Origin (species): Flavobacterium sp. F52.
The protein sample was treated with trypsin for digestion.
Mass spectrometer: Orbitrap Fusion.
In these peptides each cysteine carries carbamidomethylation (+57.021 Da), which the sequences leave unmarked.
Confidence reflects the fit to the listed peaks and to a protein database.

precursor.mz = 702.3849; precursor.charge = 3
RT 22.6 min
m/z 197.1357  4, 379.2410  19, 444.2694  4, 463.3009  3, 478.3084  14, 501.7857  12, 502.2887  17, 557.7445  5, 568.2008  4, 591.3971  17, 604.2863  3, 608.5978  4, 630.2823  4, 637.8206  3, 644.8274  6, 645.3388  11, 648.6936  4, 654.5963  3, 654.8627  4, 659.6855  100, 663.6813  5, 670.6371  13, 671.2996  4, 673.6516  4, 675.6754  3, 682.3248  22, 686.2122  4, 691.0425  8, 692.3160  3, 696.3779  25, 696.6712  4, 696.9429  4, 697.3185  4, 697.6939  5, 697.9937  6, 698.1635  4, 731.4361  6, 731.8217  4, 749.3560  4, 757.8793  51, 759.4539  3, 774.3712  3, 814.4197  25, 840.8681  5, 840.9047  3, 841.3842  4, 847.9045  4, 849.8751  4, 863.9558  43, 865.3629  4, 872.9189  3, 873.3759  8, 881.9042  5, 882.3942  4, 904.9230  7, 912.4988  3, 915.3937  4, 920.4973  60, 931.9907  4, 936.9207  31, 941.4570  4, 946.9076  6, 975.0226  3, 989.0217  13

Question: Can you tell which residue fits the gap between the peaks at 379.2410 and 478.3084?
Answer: Difference 99.0674, in line with valine (V) (residue mass 99.0684).

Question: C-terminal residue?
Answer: Residue: arginine (R).

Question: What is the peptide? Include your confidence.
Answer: KHIVLPEGNDDRIITAASR
Posterior probability: 99%

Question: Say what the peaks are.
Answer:
* 379.2410 = b3
* 444.2694 = y8²⁺
* 463.3009 = int. HIVL
* 478.3084 = b4
* 501.7857 = y9²⁺
* 591.3971 = b5
* 644.8274 = y12²⁺
* 659.6855 = y18³⁺
* 696.3779 = precursor-H2O³⁺
* 731.4361 = y7
* 749.3560 = y14-NH3²⁺
* 757.8793 = y14²⁺
* 814.4197 = y15²⁺
* 863.9558 = y16²⁺
* 920.4973 = y17²⁺
* 989.0217 = y18²⁺